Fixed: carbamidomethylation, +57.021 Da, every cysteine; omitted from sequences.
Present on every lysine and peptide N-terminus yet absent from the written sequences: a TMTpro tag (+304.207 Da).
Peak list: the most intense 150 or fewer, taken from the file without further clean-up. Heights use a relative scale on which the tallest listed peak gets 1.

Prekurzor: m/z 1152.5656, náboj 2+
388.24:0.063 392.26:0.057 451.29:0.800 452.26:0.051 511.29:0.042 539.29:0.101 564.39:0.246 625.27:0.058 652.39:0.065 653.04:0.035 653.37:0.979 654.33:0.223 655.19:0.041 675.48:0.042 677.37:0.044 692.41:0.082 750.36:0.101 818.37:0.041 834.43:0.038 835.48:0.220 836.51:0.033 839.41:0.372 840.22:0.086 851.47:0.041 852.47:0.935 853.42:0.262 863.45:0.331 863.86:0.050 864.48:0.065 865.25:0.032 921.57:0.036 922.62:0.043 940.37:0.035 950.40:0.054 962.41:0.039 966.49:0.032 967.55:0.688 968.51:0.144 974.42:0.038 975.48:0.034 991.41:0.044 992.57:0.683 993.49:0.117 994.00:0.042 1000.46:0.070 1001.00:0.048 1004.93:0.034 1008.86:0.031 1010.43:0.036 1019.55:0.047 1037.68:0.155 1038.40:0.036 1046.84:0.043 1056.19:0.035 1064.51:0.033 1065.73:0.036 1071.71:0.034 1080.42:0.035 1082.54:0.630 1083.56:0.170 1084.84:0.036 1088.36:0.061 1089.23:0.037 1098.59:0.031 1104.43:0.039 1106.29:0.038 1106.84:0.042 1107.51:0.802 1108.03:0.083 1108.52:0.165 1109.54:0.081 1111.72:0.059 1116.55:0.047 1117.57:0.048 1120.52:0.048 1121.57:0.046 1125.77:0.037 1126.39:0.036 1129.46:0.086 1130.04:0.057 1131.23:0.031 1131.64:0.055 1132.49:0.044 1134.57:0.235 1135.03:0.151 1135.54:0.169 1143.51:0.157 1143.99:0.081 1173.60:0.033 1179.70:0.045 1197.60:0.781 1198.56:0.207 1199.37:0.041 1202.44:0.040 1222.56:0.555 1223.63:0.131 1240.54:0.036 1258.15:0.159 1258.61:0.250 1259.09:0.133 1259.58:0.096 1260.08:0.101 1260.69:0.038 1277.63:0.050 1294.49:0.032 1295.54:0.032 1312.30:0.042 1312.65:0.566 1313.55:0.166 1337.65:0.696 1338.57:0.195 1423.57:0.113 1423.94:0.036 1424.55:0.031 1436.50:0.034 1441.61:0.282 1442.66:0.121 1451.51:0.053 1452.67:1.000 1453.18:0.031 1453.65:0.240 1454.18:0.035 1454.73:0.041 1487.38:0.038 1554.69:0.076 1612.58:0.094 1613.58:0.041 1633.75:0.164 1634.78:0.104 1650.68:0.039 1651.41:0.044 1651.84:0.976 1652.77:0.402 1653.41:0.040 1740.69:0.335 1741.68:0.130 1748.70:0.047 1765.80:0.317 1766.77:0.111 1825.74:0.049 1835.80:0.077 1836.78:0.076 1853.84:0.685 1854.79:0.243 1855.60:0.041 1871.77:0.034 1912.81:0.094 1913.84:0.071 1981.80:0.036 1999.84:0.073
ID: SFNPLEDDDDCQIK - confident, 99%
Modified residues: only the fixed ones | Molecular formula: C86[13C]14H156N20[15N]4O35S | Theoretical neutral mass: 2303.1237 Da | Precursor error: -3.0 ppm | Matched intensity: 73% | Bonds covered: 13 of 13 | Source protein: Inositol 1,4,5-triphosphate receptor associated 2 (IRAG2, Q12912) | Location: 345-358 | Protein's organism: Homo sapiens | Stretches of unproven order: none
Peak labels:
b1: 392.26
y1: 451.29
y1 13C: 452.26
a2: 511.29
b2: 539.29
y2: 564.39
a3: 625.27
b3: 653.37
b3 13C: 654.33
y3-NH3: 675.48
y3: 692.41
b4: 750.36
y4-H2O: 834.43
a5 or y4-NH3: 835.48
y4: 852.47
y4 13C: 853.42
b5: 863.45
y5: 967.55
y5 13C: 968.51
b6-H2O: 974.42
b6: 992.57
b6 13C: 993.49
y6-H2O: 1064.51
y6: 1082.54
y6 13C: 1083.56
b7: 1107.51
parent-H2O++: 1143.51
y7: 1197.60
y7 13C: 1198.56
b8: 1222.56
b8 13C: 1223.63
y8: 1312.65
y8 13C: 1313.55
b9: 1337.65
b9 13C: 1338.57
y9-H2O: 1423.57
y9: 1441.61
y9 13C: 1442.66
b10: 1452.67
y10: 1554.69
b11: 1612.58
b11 13C: 1613.58
y11-H2O: 1633.75
y11: 1651.84
y11 13C: 1652.77
b12: 1740.69
b12 13C: 1741.68
y12: 1765.80
y12 13C: 1766.77
b13-H2O: 1835.80
b13: 1853.84
b13 13C: 1854.79
y13: 1912.81
y13 13C: 1913.84

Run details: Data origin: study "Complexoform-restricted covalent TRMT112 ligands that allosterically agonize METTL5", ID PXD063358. Taxonomy: Homo sapiens. Experimental condition: strain: Ramos; material: cells; extract: streptavidin enrichment of probe-labelled proteins (protein-directed ABPP); method: TMT multiplex, MS3, Orbitrap; multiplexed conditions: DMSO or competitors FWG-1A, FWG-1B, FWG-2A, FWG-2B (50 µM, 3 h) followed by alkyne probes FWG-3A, FWG-3B, FWG-4A, FWG-4B (10 µM, 1 h); fraction: 05. Cleavage enzyme: trypsin. Spectra were acquired by CID fragmentation. MS2 resolution: low (0.5 m/z tolerance).